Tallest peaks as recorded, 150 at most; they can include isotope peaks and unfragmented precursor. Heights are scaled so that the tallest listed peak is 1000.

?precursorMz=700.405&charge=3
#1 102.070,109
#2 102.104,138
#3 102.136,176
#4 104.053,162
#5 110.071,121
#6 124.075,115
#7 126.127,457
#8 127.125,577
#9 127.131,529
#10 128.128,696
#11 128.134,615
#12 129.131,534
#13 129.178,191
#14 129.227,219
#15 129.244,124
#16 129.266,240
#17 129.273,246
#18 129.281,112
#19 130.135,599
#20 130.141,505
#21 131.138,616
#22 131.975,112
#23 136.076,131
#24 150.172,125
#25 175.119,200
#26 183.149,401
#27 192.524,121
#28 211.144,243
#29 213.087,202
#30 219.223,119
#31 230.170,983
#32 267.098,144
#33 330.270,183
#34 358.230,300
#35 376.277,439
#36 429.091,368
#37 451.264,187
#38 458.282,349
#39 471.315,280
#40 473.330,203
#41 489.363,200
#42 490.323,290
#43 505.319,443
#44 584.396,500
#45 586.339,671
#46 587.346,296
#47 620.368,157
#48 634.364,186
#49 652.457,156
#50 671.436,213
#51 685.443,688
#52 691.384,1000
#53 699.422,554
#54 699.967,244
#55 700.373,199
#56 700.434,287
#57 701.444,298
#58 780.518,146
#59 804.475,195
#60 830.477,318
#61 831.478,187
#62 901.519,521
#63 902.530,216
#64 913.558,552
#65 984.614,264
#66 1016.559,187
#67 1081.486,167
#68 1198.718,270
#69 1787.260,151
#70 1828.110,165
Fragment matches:
- y1, 376.277
- y2, 505.319
- y3, 634.364
- y4, 691.384
- y5, 804.475
- y6, 901.519
- y6++, 451.264
- y7, 1016.559
- b1, 358.230
- b2, 471.315
- b3, 584.396
- b4, 685.443
- b6, 913.558
- b5-H2O, 780.518
- internal-PL-CO, 183.149
- internal-PL, 211.144
- internal-DP, 213.087
- cleaved tag, 230.170
- tag reporter, 126.127
- tag reporter, 127.125
- tag reporter, 127.131
- tag reporter, 128.128
- tag reporter, 128.134
- tag reporter, 129.131
- tag reporter, 130.135
- tag reporter, 130.141
- tag reporter, 131.138
- y6 13C, 902.530
Peptide matches:
1) [TMT6plex]-QLLTLDAVDPLGEEK[TMT6plex]: 0.99
PTMs: a TMT 6/10/11-plex tag on the N-terminus and a TMT 6/10/11-plex tag on K15
Matched intensity: 58%
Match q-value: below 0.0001
Source protein: BAG family molecular chaperone regulator 5 (Bag5, Q5QJC9)
Taxon: Rattus norvegicus
Measured neutral mass: 2098.193 Da
Order taken from the database: L5-D6, A7-V8

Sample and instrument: The sample originates from Rattus norvegicus. Sample conditions: strain: INS-1E; material: cell lysate; medium: Krebs-Ringer bicarbonate HEPES buffer; multiplexed conditions: high glucose 16.7 mM and low glucose 2.5 mM at 5, 30 and 60 min. The protease used was trypsin. Instrument for these spectra: LTQ Orbitrap Elite.